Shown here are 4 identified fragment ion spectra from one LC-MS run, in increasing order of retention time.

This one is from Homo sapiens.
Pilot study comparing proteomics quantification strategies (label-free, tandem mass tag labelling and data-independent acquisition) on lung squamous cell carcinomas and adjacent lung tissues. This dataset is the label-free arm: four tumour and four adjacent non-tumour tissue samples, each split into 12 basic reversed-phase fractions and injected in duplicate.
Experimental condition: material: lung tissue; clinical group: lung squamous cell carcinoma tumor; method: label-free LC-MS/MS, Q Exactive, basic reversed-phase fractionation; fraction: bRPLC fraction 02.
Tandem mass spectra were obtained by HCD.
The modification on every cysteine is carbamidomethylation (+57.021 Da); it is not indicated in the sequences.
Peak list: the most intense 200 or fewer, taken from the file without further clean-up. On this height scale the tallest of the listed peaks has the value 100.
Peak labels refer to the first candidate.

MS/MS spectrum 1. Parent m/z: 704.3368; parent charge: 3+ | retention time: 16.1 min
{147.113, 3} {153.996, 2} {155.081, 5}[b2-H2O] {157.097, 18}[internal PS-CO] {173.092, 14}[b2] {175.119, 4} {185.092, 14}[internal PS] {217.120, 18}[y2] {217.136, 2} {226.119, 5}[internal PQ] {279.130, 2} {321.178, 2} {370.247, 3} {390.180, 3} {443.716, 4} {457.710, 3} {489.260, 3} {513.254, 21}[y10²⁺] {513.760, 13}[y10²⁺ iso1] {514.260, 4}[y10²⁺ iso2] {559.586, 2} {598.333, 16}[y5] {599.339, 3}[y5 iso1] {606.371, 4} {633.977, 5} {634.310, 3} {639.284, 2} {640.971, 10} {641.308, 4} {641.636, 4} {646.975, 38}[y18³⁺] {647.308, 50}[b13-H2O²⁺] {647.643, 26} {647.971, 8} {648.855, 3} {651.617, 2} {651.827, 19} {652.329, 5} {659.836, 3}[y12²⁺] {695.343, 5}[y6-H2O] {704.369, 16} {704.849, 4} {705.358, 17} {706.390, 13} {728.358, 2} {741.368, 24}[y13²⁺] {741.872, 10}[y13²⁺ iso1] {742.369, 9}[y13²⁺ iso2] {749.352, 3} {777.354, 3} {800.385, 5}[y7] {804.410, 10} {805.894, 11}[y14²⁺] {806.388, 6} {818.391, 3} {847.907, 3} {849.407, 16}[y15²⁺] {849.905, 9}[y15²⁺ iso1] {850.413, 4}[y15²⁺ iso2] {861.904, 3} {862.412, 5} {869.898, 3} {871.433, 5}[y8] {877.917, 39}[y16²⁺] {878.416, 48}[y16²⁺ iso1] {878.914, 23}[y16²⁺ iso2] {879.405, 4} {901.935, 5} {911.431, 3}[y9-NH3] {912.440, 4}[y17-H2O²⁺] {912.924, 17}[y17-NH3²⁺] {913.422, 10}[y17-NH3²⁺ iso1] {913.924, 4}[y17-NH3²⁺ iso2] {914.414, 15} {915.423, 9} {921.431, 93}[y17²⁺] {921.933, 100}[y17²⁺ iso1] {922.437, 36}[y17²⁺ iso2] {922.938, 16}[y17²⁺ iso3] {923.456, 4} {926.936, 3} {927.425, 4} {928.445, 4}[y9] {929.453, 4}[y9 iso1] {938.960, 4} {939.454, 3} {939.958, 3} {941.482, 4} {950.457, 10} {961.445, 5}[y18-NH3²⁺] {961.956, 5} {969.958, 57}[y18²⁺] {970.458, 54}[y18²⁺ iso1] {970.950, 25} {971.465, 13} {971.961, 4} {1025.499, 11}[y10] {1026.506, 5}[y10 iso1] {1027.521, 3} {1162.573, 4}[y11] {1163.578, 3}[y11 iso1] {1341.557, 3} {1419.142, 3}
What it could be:
* TAPSGSEYRHPGASDRPQPT (0.99)
Protein match: Pleiotropic regulator 1 (PLRG1, O43660) | Location: 141-160

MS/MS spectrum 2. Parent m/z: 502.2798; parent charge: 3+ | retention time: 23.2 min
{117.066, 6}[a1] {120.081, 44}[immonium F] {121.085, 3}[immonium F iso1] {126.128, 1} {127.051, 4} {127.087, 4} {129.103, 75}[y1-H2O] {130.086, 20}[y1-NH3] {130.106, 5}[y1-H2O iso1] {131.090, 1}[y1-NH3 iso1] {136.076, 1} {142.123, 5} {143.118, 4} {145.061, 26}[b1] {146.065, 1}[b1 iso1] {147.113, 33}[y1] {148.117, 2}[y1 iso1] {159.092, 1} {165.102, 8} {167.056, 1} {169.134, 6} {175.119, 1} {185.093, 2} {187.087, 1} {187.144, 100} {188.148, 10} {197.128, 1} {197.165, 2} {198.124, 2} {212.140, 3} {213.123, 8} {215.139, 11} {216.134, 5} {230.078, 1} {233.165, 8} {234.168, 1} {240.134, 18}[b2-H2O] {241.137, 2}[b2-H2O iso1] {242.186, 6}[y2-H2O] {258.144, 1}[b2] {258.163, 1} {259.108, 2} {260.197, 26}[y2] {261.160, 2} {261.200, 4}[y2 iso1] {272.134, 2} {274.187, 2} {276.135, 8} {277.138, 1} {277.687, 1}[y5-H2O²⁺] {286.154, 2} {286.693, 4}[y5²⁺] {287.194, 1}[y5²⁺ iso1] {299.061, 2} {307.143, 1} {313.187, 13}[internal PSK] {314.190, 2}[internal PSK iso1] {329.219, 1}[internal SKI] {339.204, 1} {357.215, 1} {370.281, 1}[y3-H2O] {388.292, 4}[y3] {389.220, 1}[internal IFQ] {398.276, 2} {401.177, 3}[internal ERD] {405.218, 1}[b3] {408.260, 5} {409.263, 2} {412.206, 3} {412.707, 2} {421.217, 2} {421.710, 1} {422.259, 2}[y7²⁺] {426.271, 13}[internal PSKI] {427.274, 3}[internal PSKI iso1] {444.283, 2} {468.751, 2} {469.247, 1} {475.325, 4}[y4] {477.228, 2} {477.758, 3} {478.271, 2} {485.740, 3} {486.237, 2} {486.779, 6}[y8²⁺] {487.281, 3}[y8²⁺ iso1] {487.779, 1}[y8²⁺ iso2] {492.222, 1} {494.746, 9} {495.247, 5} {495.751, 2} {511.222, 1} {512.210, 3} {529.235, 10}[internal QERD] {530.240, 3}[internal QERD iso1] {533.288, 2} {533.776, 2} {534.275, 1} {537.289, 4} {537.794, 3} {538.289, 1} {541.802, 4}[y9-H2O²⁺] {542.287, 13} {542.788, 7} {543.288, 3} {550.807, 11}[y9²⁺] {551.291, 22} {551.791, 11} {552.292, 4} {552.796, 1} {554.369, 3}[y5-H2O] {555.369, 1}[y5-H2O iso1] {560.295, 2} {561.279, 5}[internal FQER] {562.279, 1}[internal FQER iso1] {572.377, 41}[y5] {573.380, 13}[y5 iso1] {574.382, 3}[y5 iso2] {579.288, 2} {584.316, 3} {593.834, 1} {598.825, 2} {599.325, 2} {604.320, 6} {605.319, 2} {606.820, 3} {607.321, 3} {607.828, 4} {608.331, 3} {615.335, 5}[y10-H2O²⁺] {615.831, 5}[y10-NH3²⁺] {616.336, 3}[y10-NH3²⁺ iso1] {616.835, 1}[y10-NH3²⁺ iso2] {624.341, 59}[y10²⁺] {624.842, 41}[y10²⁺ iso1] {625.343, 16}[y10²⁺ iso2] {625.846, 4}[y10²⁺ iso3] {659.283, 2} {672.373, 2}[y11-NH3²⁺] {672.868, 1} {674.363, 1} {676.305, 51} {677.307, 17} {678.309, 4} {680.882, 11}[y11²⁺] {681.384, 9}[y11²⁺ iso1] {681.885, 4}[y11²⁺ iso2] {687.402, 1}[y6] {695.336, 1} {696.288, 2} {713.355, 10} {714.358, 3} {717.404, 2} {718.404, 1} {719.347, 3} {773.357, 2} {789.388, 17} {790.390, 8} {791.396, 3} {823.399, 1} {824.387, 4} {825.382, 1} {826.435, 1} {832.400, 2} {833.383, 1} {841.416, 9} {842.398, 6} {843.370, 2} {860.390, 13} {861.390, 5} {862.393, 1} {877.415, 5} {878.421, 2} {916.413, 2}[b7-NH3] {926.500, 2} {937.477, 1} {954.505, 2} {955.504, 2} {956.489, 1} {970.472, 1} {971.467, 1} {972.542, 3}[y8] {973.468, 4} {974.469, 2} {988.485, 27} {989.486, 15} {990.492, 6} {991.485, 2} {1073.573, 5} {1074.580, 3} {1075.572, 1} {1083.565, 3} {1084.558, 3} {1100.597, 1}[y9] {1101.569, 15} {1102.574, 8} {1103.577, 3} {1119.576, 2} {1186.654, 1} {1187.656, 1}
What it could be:
* [Carbamyl]-TIFQERDPSKIK (0.90)
Protein match: Glyceraldehyde-3-phosphate dehydrogenase (GAPDH, P04406) | Location: 75-86

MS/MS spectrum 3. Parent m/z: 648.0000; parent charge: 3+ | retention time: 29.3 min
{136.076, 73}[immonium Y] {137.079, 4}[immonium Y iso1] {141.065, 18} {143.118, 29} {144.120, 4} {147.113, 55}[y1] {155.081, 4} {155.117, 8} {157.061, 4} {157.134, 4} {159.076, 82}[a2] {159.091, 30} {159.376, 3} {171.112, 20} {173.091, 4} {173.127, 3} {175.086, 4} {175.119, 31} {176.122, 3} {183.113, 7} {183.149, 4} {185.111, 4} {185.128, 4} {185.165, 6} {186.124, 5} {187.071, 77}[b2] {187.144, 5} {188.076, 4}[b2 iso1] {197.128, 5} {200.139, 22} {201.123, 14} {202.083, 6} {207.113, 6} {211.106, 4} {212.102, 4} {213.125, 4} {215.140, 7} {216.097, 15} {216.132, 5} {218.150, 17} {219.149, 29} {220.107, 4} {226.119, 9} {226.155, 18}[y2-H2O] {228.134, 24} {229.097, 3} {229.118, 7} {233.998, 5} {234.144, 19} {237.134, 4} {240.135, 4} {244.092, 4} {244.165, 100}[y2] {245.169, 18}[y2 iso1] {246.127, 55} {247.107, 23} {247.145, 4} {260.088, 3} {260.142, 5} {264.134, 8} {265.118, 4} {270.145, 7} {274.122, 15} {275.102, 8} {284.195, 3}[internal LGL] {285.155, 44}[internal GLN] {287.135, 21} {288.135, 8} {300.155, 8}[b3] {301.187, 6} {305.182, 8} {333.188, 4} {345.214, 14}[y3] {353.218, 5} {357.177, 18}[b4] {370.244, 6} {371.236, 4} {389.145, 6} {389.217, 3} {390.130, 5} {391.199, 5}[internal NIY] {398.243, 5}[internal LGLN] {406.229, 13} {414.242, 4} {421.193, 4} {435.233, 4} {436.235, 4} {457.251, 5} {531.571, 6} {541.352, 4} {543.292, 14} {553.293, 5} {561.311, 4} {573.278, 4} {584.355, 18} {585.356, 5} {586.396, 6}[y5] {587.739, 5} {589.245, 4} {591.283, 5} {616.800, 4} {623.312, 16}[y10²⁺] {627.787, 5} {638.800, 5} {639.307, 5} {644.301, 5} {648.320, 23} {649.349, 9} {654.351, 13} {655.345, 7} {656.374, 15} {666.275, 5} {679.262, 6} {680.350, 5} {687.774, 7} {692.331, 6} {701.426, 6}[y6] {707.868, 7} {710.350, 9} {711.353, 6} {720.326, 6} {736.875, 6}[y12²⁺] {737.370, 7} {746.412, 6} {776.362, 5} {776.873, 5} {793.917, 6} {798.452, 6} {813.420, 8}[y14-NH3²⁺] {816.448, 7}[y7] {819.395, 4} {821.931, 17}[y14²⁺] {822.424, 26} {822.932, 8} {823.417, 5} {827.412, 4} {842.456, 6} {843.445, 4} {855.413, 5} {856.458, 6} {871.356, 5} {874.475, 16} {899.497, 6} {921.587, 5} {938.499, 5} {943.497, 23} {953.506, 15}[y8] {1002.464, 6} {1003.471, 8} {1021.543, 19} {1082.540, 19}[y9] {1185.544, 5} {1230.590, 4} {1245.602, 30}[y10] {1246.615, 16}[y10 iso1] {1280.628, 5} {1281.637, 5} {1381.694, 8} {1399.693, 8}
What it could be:
* DALGLNIYEHDDKLTPK (0.99)
Protein match: Radixin (RDX, P35241) | Location: 221-237

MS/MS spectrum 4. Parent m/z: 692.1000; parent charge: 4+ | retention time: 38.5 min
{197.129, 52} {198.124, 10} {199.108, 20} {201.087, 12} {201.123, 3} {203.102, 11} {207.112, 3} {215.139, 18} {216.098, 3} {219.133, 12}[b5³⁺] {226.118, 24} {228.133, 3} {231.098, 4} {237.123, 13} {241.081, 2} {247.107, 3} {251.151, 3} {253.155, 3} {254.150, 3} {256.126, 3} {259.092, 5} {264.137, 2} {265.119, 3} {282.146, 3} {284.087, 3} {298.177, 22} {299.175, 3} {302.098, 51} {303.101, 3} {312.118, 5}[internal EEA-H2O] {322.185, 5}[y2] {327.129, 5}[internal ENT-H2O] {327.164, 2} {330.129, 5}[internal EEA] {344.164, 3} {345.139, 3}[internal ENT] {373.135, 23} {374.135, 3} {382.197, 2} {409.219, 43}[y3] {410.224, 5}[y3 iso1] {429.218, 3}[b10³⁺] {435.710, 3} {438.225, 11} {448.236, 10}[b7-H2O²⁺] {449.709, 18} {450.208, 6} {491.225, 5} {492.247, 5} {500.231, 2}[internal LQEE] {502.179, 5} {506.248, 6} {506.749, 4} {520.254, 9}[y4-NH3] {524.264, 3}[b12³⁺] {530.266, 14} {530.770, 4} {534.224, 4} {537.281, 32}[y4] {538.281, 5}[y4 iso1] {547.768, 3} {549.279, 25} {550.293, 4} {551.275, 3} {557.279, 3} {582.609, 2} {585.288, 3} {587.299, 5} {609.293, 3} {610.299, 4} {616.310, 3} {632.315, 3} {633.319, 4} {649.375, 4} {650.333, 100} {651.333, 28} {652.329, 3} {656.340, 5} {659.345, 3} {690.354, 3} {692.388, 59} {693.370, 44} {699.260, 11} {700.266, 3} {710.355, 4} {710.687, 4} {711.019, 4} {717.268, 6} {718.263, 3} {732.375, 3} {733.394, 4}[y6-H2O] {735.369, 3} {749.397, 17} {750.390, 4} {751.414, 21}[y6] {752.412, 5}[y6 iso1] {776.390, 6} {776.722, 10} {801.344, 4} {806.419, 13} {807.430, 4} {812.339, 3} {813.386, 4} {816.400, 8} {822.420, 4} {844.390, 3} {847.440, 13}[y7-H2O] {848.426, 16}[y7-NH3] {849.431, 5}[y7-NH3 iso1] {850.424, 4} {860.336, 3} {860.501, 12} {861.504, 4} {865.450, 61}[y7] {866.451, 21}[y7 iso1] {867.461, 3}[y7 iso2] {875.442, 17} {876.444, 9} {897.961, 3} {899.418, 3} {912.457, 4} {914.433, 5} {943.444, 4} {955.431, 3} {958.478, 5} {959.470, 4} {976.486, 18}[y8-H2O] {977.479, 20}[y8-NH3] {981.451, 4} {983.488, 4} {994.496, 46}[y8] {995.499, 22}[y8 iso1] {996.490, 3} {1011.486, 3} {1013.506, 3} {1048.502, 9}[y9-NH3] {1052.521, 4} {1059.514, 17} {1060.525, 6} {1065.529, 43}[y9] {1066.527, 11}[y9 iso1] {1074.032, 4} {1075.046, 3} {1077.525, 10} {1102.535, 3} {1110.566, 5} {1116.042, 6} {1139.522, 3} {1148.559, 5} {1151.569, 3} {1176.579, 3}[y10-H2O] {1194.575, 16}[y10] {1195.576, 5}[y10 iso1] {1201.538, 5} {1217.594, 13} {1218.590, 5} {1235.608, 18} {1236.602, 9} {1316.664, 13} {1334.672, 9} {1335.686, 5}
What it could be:
* REKLQEEMLQREEAENTLQSFR with an M+1 precursor (0.90)
Protein match: Vimentin (VIM, P08670) | Location: 186-207